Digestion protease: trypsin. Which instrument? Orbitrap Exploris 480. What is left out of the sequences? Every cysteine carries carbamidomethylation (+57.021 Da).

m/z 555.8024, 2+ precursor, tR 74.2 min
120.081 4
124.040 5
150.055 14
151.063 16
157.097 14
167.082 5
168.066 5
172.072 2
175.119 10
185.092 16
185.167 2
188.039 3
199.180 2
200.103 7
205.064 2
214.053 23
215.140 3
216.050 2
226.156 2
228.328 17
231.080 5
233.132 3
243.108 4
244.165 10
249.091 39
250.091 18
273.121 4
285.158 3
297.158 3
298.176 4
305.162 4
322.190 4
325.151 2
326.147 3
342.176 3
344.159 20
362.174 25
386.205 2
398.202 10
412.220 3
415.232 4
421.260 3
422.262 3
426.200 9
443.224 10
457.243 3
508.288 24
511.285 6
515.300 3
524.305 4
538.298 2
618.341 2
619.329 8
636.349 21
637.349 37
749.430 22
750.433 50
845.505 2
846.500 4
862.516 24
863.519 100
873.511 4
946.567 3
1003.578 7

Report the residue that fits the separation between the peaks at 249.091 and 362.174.
Measured gap 113.083 versus residue mass 113.084: a match to leucine or isoleucine (L/I).

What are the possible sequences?
* TM[Oxidation]LLQSVFR | very high, 99%

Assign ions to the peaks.
120.081: imm. F
175.119: y1
185.092: b2-CH4SO
231.080: b2-H2O
249.091: b2
298.176: b3-CH4SO
305.162: y2-NH3
322.190: y2
362.174: b3
421.260: y3
508.288: y4
618.341: y5-H2O
636.349: y5
749.430: y6
862.516: y7